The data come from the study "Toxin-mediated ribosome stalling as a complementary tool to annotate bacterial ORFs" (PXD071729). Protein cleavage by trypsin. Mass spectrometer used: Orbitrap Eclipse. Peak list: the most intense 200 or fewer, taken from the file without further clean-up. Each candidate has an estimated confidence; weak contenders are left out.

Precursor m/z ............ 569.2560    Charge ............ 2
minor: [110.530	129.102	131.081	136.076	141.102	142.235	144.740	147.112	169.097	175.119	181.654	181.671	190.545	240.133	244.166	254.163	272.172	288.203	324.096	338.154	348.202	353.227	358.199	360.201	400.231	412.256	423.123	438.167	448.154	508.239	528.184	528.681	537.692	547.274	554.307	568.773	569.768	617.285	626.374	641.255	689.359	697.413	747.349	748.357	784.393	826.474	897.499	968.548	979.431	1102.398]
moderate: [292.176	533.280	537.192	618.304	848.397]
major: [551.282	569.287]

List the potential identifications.
#1 SAMTEAM[+15.9949]PQR 0.99

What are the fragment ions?
a2 at 131.081; y1 at 175.119; y3 at 400.231; y4 at 547.274; y5-CH4SO at 554.307; y5 at 618.304; y6 at 747.349; y6 M+1 at 748.357; y7-CH4SO at 784.393; y7 at 848.397; y8 at 979.431

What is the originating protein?
Uncharacterized oxidoreductase Rv1350 (fabG2, P9WGR9), residues 190 to 199.

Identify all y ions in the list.
y1, y3, y4, y5, y6, y7 and y8.

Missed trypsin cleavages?
None.

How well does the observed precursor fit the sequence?
The deviation from the calculated m/z of 569.2550 is +1.8 ppm.